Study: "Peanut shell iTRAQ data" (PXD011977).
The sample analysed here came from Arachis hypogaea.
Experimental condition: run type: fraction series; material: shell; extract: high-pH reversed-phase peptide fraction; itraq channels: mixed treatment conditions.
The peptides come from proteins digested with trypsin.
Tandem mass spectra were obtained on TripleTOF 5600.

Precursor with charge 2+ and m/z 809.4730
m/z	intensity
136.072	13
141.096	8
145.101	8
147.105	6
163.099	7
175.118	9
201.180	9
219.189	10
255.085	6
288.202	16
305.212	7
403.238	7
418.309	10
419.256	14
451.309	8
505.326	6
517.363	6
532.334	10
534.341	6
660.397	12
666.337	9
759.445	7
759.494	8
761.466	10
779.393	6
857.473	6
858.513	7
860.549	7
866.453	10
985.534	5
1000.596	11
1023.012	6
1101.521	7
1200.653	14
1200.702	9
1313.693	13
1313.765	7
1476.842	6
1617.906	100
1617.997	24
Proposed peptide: (+304.21)-LSGAQPPEVFLR (99%)
Modified residues: an iTRAQ 8-plex tag on the N-terminus
Elemental formula: C67[13C]7H120N19[15N]O20
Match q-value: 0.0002
Species: Arachis hypogaea
Measured neutral mass: 1616.931 Da
Fragment matches:
175.118 y1
288.202 y2
534.341 y4
857.473 y7
985.534 y8
1200.653 y11
505.326 b2
858.513 b6
1313.693 b10-NH3
305.212 whole tag